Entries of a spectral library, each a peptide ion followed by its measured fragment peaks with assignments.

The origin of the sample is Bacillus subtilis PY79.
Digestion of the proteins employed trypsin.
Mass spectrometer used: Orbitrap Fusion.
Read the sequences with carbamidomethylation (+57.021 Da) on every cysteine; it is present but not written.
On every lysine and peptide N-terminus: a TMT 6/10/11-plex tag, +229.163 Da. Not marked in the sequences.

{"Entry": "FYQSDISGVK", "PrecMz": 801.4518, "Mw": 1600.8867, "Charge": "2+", "mass_to_charge": [110.071, 136.076, 176.160, 188.160, 230.170, 248.181, 259.269, 292.130, 349.244, 376.276, 377.239, 416.250, 475.345, 512.308, 532.367, 540.304, 557.330, 619.399, 640.367, 668.362, 727.397, 732.484, 755.393, 798.437, 847.512, 853.395, 870.421, 934.542, 955.514, 983.505, 1045.576, 1062.606, 1070.538, 1109.548, 1127.560, 1198.629, 1225.665, 1226.632, 1372.743, 1426.750, 1443.766, 1601.898], "i": [0.02, 0.02, 0.05, 0.04, 0.34, 0.11, 1.00, 0.01, 0.07, 0.13, 0.13, 0.01, 0.02, 0.04, 0.06, 0.08, 0.01, 0.09, 0.04, 0.06, 0.01, 0.09, 0.02, 0.01, 0.02, 0.01, 0.27, 0.05, 0.01, 0.06, 0.01, 0.02, 0.05, 0.01, 0.05, 0.01, 0.03, 0.03, 0.01, 0.03, 0.13, 0.24], "annotation": ["", "imm(Y)", "", "", "cleaved tag", "", "", "int. YQ", "a1", "y1", "b1", "", "y2", "a2", "y3", "b2", "", "y4", "a3", "b3", "a4", "y5", "b4", "", "y6", "b5-NH3", "b5", "y7", "a6", "b6", "y8-NH3", "y8", "b7", "b8-H2O", "b8", "a9", "y9", "b9", "", "", "", "prec"]}
Match probability: 99%

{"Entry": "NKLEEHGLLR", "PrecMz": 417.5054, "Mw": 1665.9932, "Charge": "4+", "mass_to_charge": [102.055, 110.071, 116.071, 143.118, 156.113, 158.092, 175.119, 176.160, 188.160, 195.088, 221.103, 230.170, 248.140, 248.181, 249.099, 259.267, 271.177, 288.203, 308.172, 313.244, 344.214, 350.739, 358.173, 361.240, 376.276, 393.235, 401.288, 423.272, 441.283, 458.308, 471.805, 477.325, 543.347, 544.344, 556.298, 595.369, 609.366, 628.436, 629.434, 656.432, 657.429, 673.464, 701.470, 706.401, 724.413, 757.478, 758.477, 785.469, 786.561, 814.557, 853.455, 869.503, 886.517, 899.610, 914.517, 915.515, 943.600, 1026.637, 1044.651, 1072.648, 1163.694, 1181.708, 1209.701, 1266.726], "i": [0.05, 0.68, 0.03, 0.05, 0.05, 0.07, 0.25, 0.03, 0.03, 0.04, 0.05, 0.38, 0.04, 0.06, 0.03, 0.86, 0.13, 0.10, 0.03, 0.06, 0.08, 0.03, 0.03, 0.05, 0.10, 0.03, 0.09, 0.03, 0.05, 1.00, 0.04, 0.07, 0.04, 0.07, 0.03, 0.30, 0.03, 0.05, 0.06, 0.04, 0.07, 0.28, 0.54, 0.05, 0.06, 0.03, 0.07, 0.15, 0.29, 0.29, 0.05, 0.03, 0.09, 0.04, 0.04, 0.09, 0.92, 0.04, 0.54, 0.49, 0.06, 0.07, 0.06, 0.06], "annotation": ["imm(E)", "imm(H)", "", "", "", "y1-NH3", "y1", "", "", "int. HG", "", "cleaved tag", "", "", "", "", "y2-NH3", "y2", "int. HGL", "", "b1", "", "", "", "", "", "y3", "", "y4-NH3", "y4", "", "", "", "", "", "y5", "", "", "", "", "", "", "b2", "y6-H2O", "y6", "", "", "", "a3", "b3", "y7", "", "", "", "", "", "b4", "", "a5", "b5", "", "a6", "b6", "b7"]}
Match probability: 99%